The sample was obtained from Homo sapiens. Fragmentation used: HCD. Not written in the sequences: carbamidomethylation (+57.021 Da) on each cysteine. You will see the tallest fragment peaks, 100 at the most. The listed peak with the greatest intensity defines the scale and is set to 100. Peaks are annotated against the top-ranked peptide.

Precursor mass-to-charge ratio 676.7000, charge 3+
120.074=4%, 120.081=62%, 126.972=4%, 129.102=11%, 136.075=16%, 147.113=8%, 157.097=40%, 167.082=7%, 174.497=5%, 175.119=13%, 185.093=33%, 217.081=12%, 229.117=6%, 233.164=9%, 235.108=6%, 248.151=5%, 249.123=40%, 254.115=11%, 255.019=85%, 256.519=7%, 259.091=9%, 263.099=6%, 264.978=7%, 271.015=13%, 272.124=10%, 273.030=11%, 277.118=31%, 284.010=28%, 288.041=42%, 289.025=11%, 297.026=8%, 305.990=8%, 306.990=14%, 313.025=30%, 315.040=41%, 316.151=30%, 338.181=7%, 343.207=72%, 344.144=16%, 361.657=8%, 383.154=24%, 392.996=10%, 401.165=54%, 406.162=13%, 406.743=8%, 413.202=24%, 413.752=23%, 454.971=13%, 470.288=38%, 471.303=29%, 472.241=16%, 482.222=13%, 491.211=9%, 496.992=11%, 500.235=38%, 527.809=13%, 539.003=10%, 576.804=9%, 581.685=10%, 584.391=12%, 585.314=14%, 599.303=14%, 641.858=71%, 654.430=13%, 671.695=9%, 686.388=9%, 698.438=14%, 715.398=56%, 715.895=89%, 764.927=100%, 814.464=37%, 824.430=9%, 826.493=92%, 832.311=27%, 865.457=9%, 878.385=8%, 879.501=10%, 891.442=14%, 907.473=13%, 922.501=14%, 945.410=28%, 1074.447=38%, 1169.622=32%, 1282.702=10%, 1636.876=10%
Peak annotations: 120.081 is Imm-F | 157.097 is a2 | 167.082 is b2-H2O | 175.119 is y1 | 185.093 is b2 | 217.081 is int SE | 229.117 is int EV | 254.115 is b3-H2O | 272.124 is b3 | 316.151 is int SEV | 343.207 is y3 | 344.144 is int LDD | 383.154 is b4-H2O | 401.165 is b4 | 413.202 is int PSEV | 413.752 is y8^2 | 470.288 is y9^2 | 471.303 is y4 | 472.241 is a5 | 482.222 is b5-H2O | 491.211 is int FLDD | 500.235 is b5 | 527.809 is y10^2 | 576.804 is y11-NH3^2 | 584.391 is y5 | 585.314 is y11^2 | 599.303 is b6 | 641.858 is y12^2 | 698.438 is y6 | 715.398 is y13^2 | 715.895 is y13^2 isotope | 764.927 is y14^2 | 814.464 is y15^2 | 826.493 is y8 | 922.501 is y17^2 | 1169.622 is y11 | 1282.702 is y12
Assignment: SPSEVVFLDDIGANLKPAR
Confidence: high, 90%
Monoisotopic mass: 2027.0688 Da
Error: +4.6 ppm
Explained intensity: 61%
Cleavages seen: 15 of 18
Protein's organism: Homo sapiens
Measured neutral mass: 2027.078 Da